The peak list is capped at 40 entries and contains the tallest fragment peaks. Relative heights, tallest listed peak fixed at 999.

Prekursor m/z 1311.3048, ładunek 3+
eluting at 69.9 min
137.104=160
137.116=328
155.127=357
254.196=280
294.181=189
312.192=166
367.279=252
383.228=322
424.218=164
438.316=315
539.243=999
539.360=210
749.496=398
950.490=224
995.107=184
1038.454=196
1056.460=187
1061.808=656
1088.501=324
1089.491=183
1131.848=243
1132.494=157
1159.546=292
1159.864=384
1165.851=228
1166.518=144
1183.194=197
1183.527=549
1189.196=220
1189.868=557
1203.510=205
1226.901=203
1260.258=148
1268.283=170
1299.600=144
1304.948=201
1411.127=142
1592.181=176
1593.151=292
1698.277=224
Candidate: EQR(+10)DPTVHDDVLELEMDELNR(+10)HEC(cam)MAPLTALVK(+8) [very likely]
PTMs: a heavy SILAC label on R3, a heavy SILAC label on R21, carbamidomethylation on C24 and a heavy SILAC label on K33 | Molecular formula: C146[13C]18H267N37[15N]10O57S3 | Theoretical neutral mass: 3930.8908 Da | Matched intensity: 48% | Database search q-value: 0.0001
Explained peaks: y1 155.127; y2 254.196; y3 367.279; y4 438.316; y5 539.360; y7 749.496; y16²⁺ 950.490; y32³⁺ 1268.283; b3 424.218; b4 539.243; b9 1088.501; b10 1203.510; b23²⁺ 1411.127; b26²⁺ 1592.181; y1-H2O 137.116; PLT-H2O internal 294.181; PLT internal 312.192; APLT internal 383.228

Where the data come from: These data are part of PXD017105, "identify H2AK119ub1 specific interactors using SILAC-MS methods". Sample from Homo sapiens. The study seeks nuclear proteins that bind specifically to nucleosomes carrying H2A lysine 119 monoubiquitination. Immobilised unmodified H2A or H2AK119ub1 mononucleosomes were incubated with SILAC light or heavy 293T nuclear extracts, and the pull-downs were combined and analysed in forward and label-swapped reverse experiments, each in duplicate. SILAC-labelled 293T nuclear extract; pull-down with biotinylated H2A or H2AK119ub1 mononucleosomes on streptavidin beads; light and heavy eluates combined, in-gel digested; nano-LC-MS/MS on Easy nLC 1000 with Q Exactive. For digestion, trypsin was used. MS2 spectra: HCD, acquired on Q Exactive.